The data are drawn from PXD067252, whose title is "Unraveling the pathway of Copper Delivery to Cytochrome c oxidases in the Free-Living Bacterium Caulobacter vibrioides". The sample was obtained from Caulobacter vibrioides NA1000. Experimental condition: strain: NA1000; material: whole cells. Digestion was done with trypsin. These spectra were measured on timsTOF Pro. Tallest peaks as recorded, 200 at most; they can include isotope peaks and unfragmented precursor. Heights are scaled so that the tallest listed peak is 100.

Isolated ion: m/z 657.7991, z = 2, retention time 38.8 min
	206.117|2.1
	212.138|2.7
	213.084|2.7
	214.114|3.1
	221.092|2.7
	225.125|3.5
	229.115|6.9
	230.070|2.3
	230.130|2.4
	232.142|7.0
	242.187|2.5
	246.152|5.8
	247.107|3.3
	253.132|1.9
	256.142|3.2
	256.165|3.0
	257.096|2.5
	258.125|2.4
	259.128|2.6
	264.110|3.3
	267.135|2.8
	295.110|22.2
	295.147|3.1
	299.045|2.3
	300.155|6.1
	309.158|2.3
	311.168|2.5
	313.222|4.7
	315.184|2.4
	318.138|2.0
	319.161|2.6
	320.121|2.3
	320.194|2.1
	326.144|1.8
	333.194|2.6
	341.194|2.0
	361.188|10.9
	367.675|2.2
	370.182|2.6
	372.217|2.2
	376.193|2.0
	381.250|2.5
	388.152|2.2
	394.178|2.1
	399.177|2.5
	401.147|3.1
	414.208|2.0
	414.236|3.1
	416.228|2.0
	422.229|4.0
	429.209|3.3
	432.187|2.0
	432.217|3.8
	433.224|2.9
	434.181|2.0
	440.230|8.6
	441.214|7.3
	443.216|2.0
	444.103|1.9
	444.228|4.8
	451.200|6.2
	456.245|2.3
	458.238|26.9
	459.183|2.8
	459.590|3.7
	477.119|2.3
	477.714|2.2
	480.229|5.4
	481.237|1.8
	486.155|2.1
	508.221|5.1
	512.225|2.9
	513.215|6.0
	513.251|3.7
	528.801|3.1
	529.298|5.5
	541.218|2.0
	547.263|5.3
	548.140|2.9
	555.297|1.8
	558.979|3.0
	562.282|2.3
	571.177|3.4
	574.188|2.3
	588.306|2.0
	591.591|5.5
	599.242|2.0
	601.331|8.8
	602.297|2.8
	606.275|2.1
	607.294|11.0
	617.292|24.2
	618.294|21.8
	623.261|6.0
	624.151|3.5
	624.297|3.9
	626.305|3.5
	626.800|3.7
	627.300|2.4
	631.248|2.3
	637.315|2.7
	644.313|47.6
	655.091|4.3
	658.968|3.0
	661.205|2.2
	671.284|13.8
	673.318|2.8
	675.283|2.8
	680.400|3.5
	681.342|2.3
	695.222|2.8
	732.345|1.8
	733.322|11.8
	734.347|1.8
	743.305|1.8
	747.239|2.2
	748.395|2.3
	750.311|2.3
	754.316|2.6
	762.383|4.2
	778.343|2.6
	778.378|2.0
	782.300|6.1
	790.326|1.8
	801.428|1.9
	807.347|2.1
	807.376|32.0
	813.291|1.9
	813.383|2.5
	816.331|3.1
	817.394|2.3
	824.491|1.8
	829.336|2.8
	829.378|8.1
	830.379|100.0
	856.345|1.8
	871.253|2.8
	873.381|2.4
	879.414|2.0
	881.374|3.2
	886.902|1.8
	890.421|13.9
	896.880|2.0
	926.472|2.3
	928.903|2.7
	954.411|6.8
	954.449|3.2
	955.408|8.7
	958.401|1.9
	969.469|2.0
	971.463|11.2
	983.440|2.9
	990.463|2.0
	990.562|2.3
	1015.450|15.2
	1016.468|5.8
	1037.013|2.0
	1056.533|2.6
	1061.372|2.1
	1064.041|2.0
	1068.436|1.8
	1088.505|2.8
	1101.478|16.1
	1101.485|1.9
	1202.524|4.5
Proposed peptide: GGVFM(+15.99)YPWDAR (confident, 99%)
Calculated mass: 1313.5863 Da; Precursor error: -2.0 ppm; Share of listed intensity explained: 21%; Source protein: Fructose-1,6-bisphosphatase class 1 (fbp, Q9A8G9); Protein positions: 259-269; Protein's organism: Caulobacter vibrioides; Measured neutral mass: 1313.584 Da; Stretches of unproven order: G1-V3, A10-R11
What each peak is:
246.152 → y2
361.188 → b4
394.178 → int. VFM(+15.99)
451.200 → int. GVFM(+15.99)
480.229 → a5
481.237 → a5 iso1
508.221 → b5
547.263 → y4
626.305 → y5-H2O
644.313 → y5
671.284 → b6
807.376 → y6
890.421 → b8-CH4SO
954.411 → b8
1101.478 → y8
Probable second peptide in the scan: LDAWPDWAEGR (2+, m/z 658.30): b3 300.155, y4 432.217, y5 618.294, y6 733.322, y7 830.379, y10 1202.524